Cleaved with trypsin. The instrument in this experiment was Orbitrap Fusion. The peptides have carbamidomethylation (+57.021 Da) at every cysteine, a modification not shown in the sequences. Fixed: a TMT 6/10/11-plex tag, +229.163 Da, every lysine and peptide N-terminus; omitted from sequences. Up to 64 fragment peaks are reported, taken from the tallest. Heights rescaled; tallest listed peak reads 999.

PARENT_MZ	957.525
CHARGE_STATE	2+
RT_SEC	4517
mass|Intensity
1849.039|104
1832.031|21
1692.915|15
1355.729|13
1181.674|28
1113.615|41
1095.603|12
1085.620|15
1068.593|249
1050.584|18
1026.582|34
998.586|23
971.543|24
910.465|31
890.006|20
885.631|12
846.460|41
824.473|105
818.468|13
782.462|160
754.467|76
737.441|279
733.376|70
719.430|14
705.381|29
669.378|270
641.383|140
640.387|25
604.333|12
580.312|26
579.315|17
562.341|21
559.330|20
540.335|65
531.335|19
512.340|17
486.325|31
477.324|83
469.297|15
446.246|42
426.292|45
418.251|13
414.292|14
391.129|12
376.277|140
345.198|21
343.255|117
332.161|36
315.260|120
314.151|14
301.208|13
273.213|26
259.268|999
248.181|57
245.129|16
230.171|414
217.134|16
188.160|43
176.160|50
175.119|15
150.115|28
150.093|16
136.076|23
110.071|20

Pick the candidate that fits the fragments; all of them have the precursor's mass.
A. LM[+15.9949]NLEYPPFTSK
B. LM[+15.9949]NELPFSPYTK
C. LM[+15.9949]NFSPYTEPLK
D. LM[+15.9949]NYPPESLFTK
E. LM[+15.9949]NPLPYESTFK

The answer is B, LM[+15.9949]NELPFSPYTK.

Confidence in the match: 99%
Peaks accounted for: 230.171 = intact tag, 737.441 = y4, 669.378 = b4-CH4SO, 1068.593 = y7, 782.462 = b5-CH4SO, 376.277 = y1, 315.260 = a1, 343.255 = b1, 824.473 = y5, 477.324 = y2, 733.376 = b4, 540.335 = b3-CH4SO, 426.292 = b2-CH4SO, 846.460 = b5, 1113.615 = b8-CH4SO, 332.161 = int(PFS), 1026.582 = b7-CH4SO, 705.381 = a4, 1181.674 = y8, 640.387 = y3, 971.543 = y6, 136.076 = Imm-Y, 1050.584 = y7-H2O, 719.430 = y4-H2O, 314.151 = int(PFS-H2O), 818.468 = a5, 391.129 = int(M[+15.9949]NE), 604.333 = b3